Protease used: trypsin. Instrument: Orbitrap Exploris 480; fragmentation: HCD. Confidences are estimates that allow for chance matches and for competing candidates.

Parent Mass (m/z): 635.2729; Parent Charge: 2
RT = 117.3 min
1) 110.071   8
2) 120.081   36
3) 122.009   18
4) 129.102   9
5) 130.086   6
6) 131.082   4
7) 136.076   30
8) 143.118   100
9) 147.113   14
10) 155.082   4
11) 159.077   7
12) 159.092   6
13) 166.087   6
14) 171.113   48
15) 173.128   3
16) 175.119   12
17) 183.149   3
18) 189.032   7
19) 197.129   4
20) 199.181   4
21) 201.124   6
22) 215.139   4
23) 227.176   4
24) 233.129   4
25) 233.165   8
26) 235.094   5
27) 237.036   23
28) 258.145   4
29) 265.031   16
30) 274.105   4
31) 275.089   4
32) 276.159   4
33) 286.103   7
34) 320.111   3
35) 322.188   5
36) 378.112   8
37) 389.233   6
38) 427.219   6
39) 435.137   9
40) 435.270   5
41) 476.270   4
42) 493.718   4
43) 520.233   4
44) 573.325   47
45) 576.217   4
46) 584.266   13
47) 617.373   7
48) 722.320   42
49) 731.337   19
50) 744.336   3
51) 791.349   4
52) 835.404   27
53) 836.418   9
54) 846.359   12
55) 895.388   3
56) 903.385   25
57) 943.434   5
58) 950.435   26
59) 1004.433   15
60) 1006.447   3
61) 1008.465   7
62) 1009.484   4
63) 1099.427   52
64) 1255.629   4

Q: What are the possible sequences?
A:
  GLC[Methylthio]DLC[Methylthio]PSLEK (99%)

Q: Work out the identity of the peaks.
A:
a2	143.118
y9	1099.427
b2	171.113
y5	573.325
y6	722.320
y7	835.404
y8	950.435
C[Methylthio]D-CO internal	237.036
C[Methylthio]D internal	265.031
y1	147.113
y1-H2O	129.102
b4	435.137
LC[Methylthio]D internal	378.112
y1-NH3	130.086
SL internal	201.124
PSLE internal	427.219
y2-H2O	258.145
y2	276.159
y4	476.270
b3	320.111
SL-CO internal	173.128

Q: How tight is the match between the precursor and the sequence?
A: Expected m/z 635.2709; deviation +3.1 ppm.

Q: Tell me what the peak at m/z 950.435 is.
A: m/z 950.435, ion y8, the last 8 residues (DLCPSLEK), charge 1+.

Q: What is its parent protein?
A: WD repeat domain phosphoinositide-interacting protein 4 (Wdr45, Q5U2Y0), residues 146 to 156.

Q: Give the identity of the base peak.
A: The annotation at m/z 143.118 is a2, which stands for the first 2 residues (GL), charge 1+, minus CO.